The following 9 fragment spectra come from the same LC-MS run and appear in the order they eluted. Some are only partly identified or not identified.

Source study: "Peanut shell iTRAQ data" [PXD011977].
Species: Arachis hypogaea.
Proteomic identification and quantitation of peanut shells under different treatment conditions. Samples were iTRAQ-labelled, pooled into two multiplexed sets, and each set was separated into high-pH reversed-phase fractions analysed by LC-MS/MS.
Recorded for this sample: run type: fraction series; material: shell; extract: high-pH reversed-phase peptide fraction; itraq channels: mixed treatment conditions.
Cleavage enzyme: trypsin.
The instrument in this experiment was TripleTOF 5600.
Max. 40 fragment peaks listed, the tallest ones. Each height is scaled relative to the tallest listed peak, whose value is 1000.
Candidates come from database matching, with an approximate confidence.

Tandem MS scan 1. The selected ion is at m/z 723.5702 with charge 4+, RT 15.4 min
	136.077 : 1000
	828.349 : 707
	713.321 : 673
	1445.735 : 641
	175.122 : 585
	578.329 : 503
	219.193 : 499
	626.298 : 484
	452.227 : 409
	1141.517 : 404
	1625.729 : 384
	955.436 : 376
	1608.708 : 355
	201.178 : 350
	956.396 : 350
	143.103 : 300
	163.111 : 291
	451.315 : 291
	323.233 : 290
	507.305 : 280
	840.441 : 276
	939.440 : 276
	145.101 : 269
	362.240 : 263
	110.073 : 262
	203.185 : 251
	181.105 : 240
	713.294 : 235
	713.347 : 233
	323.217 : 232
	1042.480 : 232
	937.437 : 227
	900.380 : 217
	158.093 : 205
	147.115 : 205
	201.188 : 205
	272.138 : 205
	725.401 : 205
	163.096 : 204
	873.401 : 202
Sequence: (+304.21)-TTAFDN(+0.98)SQSHSGSFYGADSSSYNR (confidence 0.70) or (+304.21)-TTAFDNSQSHSGSFYGADSSSYNR as its M+1 isotope (confidence 0.10) or (+304.21)-TTAFDNSQ(+0.98)SHSGSFYGADSSSYNR (confidence 0.05)
Observed mass: 2890.252 Da
Labelled peaks for the first candidate: imm(Y) (136.077) | y7 (828.349) | y6 (713.321) | y5 (626.298) | y3 (452.227) | b13 (1625.729) | b13-NH3 (1608.708) | y9 (956.396) | b2 (507.305) | b5 (840.441) | imm(H) (110.073) | b7 (1042.480) | y1-NH3 (158.093) | y2-NH3 (272.138) | b4 (725.401)

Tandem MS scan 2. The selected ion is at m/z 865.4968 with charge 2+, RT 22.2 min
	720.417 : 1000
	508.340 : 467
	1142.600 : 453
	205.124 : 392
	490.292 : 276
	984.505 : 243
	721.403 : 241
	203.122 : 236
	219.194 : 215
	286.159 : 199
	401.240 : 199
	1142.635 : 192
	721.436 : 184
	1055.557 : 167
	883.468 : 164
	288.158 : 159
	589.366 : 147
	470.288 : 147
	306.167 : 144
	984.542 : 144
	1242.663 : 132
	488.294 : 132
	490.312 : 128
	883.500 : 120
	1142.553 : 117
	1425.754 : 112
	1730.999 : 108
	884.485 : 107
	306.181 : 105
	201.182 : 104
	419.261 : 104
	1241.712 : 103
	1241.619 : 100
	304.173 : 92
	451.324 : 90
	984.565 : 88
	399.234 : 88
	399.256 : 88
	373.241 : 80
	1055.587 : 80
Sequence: (+304.21)-LAVSATYPDGK(+304.21) (confidence 0.99)
Elemental formula: C64[13C]14H128N18[15N]2O23
Precursor error: -4.7 ppm
Bond coverage: 7 of 10
Observed mass: 1728.979 Da
Labelled peaks: y4 (720.417) | y2 (508.340) | y8 (1142.600) | y7 (1055.557) | y5 (883.468) | y6 (984.542) | y1 (451.324)

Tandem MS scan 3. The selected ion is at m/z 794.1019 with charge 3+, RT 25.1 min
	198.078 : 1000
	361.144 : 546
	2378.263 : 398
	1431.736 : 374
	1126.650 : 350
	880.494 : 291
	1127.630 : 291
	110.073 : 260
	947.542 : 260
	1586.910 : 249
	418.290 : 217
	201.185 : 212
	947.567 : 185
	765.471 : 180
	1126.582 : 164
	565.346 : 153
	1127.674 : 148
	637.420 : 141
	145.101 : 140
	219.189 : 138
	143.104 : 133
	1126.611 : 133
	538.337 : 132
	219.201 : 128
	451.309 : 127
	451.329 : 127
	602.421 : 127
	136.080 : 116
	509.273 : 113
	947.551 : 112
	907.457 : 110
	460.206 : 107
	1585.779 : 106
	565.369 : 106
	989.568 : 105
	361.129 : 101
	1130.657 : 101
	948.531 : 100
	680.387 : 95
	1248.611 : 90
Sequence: (+304.21)-LIAYDHLEGDPGLDGGK(+304.21) as its M+2 isotope (confidence 0.99)
Elemental formula: C92[13C]14H168N26[15N]2O33
Bond coverage: 8 of 16
Observed mass: 2379.284 Da (M+2 peak)
Labelled peaks: precursor (2378.263) | b10 (1431.736) | b5 (880.494) | imm(H) (110.073) | y7 (947.542) | b1 (418.290) | b4 (765.471) | b3 (602.421) | b14²⁺ (907.457) | y3 (565.369) | b7 (1130.657) | y4 (680.387)

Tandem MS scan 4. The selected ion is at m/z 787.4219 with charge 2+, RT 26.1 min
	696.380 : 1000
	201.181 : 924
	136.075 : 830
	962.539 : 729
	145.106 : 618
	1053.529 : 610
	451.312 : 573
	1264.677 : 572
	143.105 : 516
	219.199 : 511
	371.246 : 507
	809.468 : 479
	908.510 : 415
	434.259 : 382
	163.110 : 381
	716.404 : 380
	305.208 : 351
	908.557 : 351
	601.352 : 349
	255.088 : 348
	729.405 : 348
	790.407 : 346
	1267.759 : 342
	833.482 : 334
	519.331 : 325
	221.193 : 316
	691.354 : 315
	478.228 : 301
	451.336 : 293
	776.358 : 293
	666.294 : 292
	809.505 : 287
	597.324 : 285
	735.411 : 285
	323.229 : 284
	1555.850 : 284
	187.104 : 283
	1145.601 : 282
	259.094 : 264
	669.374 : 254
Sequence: (+304.21)-EYVIVGGGNAAGY (confidence 0.98)
Elemental formula: C64[13C]7H108N17[15N]O22
Precursor error: +12.8 ppm
Bond coverage: 6 of 12
Observed mass: 1572.829 Da
Labelled peaks: b3 (696.380) | imm(Y) (136.075) | b10 (1264.677) | b4 (809.468) | b1 (434.259) | b5 (908.557) | y8 (666.294) | b2 (597.324)

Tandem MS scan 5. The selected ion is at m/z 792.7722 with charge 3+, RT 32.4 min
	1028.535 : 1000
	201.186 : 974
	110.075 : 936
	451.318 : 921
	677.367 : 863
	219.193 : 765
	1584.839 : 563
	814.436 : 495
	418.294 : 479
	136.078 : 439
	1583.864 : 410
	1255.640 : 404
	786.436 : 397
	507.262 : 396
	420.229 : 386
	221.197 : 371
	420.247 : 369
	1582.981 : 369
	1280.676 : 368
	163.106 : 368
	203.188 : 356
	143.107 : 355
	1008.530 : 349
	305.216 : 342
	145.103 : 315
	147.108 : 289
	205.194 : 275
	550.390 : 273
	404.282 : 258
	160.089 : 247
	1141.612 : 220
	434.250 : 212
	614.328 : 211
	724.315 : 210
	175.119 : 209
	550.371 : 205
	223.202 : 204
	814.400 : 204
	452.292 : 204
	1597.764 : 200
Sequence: (+304.21)-N(+0.98)SLGHVDLNIDDLDVK(+304.21) (confidence 0.99)
Elemental formula: C89[13C]14H170N26[15N]2O35
Precursor error: +6.5 ppm
Bond coverage: 9 of 15
Observed mass: 2375.295 Da
Labelled peaks: b7 (1028.535) | y1 (451.318) | b4 (677.367) | b5 (814.436) | b9 (1255.640) | a5 (786.436) | b2 (507.262) | b1 (420.247) | y2 (550.390) | b8 (1141.612)

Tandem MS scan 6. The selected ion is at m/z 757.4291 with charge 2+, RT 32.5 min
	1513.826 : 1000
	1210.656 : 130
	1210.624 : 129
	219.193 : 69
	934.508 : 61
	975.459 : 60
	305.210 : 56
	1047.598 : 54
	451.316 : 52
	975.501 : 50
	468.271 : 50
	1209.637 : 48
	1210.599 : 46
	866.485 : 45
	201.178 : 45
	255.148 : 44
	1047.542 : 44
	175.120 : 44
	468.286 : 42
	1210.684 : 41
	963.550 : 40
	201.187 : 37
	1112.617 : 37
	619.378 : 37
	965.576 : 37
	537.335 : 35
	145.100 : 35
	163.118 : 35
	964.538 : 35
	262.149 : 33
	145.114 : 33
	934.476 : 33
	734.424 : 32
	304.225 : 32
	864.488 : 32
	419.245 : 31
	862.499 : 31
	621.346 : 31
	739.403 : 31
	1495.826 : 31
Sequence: (+304.21)-SASALAGIFESR as its M+1 isotope (confidence 0.80)
Observed mass: 1512.844 Da (M+1 peak)
Labelled peaks: intact tag (305.210) | y1 (175.120) | y2 (262.149) | b5 (734.424) | b7 (862.499) | b4 (621.346)

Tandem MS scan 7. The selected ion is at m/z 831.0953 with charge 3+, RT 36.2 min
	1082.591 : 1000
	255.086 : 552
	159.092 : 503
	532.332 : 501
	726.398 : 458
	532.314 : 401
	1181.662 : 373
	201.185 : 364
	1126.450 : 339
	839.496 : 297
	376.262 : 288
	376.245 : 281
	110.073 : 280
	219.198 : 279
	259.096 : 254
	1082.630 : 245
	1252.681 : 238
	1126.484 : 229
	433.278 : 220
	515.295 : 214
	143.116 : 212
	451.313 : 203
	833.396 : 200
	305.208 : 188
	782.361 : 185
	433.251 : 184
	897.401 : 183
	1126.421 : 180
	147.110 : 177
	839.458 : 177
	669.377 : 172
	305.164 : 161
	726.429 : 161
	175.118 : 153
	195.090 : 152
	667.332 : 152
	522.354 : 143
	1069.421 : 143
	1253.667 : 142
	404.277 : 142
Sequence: (+304.21)-AGSM(+15.99)DN(+0.98)GDGIAVGWLGHPIFR (confidence 0.90)
Elemental formula: C103[13C]7H167N30[15N]O33S
Precursor error: +14.9 ppm
Bond coverage: 15 of 20
Observed mass: 2490.264 Da
Labelled peaks: y9 (1082.591) | imm(W) (159.092) | y4 (532.332) | y6 (726.398) | y10 (1181.662) | b9 (1126.450) | y7 (839.496) | b1 (376.245) | imm(H) (110.073) | y11 (1252.681) | b2 (433.278) | y4-NH3 (515.295) | intact tag (305.208) | b5 (782.361) | b6 (897.401) | y5 (669.377) | y2-NH3 (305.164) | y1 (175.118) | b4 (667.332) | b8 (1069.421)

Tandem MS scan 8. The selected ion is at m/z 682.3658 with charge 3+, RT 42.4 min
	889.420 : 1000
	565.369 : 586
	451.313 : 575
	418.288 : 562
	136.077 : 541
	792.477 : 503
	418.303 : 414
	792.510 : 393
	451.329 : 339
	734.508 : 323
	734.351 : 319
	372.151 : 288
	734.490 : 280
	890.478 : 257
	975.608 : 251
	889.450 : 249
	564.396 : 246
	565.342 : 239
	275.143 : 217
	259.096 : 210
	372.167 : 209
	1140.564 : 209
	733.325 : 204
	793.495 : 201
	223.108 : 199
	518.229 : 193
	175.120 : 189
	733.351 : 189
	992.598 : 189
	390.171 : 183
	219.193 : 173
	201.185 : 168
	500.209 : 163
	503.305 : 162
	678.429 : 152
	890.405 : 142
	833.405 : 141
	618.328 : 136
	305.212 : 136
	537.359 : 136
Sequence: (+304.21)-LFIGGLSYGVDDQSLR as its M+1 isotope (confidence 0.60)
Observed mass: 2044.076 Da (M+1 peak)
Labelled peaks: b2 (565.369) | imm(Y) (136.077) | b5 (792.477) | b1 (418.303) | y6+i (734.351) | y8 (889.450) | y1 (175.120) | y6 (733.351) | b7 (992.598) | y4 (503.305) | y5 (618.328) | intact tag (305.212) | a2 (537.359)

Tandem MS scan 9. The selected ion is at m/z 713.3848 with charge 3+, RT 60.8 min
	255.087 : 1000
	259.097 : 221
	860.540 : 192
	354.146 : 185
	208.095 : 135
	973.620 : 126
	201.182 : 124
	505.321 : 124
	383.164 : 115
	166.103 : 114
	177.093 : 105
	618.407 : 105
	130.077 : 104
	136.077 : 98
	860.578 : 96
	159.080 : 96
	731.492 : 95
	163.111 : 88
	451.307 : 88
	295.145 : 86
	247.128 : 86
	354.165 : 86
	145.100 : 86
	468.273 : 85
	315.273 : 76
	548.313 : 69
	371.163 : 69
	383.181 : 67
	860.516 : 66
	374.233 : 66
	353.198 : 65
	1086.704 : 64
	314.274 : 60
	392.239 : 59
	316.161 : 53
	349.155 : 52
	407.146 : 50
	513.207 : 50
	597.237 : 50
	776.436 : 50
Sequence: (+304.21)-SLLLEILTDEGAGTMITG (confidence 0.90)
Elemental formula: C86[13C]7H160N21[15N]O32S
Precursor error: -7.9 ppm
Bond coverage: 7 of 17
Observed mass: 2137.133 Da
Labelled peaks: b5 (860.540) | b6 (973.620) | b2 (505.321) | b3 (618.407) | b4 (731.492) | b7 (1086.704) | b1 (392.239)